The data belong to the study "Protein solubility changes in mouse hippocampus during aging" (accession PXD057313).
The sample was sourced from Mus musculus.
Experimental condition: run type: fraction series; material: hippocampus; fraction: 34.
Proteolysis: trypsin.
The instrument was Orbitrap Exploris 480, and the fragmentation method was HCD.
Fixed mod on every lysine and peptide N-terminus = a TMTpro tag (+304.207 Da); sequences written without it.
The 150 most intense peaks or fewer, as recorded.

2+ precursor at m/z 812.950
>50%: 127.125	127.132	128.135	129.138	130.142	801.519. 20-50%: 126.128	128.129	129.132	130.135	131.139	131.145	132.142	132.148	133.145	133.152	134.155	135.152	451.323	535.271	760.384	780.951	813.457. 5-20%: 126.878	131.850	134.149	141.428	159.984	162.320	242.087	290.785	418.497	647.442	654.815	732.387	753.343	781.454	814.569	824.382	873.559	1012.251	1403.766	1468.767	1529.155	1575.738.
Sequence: DDAM(ox)APGPVK
Estimated confidence: 0.99
Modified residues: oxidation on M4; Theoretical neutral mass: 1623.8787 Da; Intensity explained: 83%; Protein: Protein diaphanous homolog 1 (Diaph1, O08808); Position in protein: 1223-1232; Organism: Mus musculus; Measured neutral mass: 1623.885 Da; Order not shown by the fragments: D1-D2, A3-M4, P6-G7, P8-V9
Marked peaks: 126.128 tag reporter; 127.125 tag reporter; 127.132 tag reporter; 128.129 tag reporter; 128.135 tag reporter; 129.132 tag reporter; 129.138 tag reporter; 130.135 tag reporter; 130.142 tag reporter; 131.139 tag reporter; 131.145 tag reporter; 132.142 tag reporter; 132.148 tag reporter; 133.145 tag reporter; 133.152 tag reporter; 134.149 tag reporter; 134.155 tag reporter; 135.152 tag reporter; 451.323 y1; 535.271 b2; 647.442 y3; 753.343 b4; 760.384 b5-CH4SO; 780.951 precursor-CH4SO++; 781.454 precursor-CH4SO++ iso1; 801.519 y5; 824.382 b5